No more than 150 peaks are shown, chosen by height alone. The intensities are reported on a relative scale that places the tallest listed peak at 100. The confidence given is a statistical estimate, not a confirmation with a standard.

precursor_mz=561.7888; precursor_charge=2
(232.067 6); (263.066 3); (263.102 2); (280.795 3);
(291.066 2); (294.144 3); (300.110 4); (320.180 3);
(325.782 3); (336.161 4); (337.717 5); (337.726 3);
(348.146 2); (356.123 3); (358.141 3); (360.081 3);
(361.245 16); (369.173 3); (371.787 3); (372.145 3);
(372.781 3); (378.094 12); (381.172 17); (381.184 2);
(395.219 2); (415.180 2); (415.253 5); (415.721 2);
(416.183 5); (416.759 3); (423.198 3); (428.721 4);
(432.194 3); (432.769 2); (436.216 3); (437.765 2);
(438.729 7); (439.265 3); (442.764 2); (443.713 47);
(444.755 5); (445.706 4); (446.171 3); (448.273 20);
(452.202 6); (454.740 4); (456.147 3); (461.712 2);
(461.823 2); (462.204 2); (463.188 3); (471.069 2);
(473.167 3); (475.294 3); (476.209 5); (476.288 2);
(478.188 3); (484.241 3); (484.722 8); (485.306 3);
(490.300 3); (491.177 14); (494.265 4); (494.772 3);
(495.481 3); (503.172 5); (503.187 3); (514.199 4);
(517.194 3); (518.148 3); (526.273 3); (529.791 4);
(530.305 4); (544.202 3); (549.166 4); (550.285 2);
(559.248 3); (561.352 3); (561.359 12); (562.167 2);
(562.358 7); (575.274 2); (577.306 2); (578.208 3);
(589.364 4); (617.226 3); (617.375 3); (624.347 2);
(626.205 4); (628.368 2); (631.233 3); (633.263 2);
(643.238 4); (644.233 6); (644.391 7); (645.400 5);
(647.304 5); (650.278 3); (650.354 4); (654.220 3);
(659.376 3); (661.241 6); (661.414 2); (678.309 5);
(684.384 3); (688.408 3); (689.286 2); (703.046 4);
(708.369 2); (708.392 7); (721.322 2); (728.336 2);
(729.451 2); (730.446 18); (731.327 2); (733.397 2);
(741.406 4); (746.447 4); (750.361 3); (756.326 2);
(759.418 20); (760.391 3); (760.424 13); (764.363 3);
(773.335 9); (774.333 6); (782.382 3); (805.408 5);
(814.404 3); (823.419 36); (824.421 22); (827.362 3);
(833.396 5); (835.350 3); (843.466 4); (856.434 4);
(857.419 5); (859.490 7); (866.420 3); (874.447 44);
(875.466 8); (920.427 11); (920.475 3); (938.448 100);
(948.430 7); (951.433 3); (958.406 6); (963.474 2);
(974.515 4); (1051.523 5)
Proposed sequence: ALDDM(+15.99)ISTLK, probability 0.99
Modifications: oxidation on M5
Theoretical neutral mass: 1121.5638 Da
Precursor mass error: -0.7 ppm
Bonds covered: 6 of 9
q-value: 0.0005
Source protein: T-complex protein 1 subunit gamma (CCT3, Q3T0K2)
Location: 129-138
Species: Bos taurus
Precursor neutral mass: 1121.563 Da
Explained peaks: 361.245 = y3, 378.094 = int DDM(+15.99), 415.180 = b4, 415.253 = int ISTL, 448.273 = y4, 491.177 = int LDDM(+15.99), 494.265 = y9-CH4SO++, 494.772 = y9-CH4SO++ 13C, 526.273 = y9++, 529.791 = precursor-CH4SO++, 544.202 = b5-H2O, 644.391 = y6-CH4SO, 645.400 = y6-CH4SO 13C, 708.392 = y6, 759.418 = y7-CH4SO, 760.424 = y7-CH4SO 13C, 805.408 = y7-H2O, 823.419 = y7, 824.421 = y7 13C, 874.447 = y8-CH4SO, 920.427 = y8-H2O, 938.448 = y8, 1051.523 = y9

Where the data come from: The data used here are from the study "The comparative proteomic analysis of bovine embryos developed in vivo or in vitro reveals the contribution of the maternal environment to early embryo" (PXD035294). Species: Bos taurus. The study compares the proteome of bovine embryos developed in vivo (recovered from superovulated, inseminated donors) with embryos produced in vitro, to assess the maternal contribution to early development. Pools of 4 grade-1 embryos at five stages (4-6 cell, 8-12 cell, morula, compact morula, blastocyst) were analysed by label-free quantitative nanoLC-MS/MS, with 3-4 pools per origin and stage. Protein digestion was performed with trypsin. MS used: timsTOF.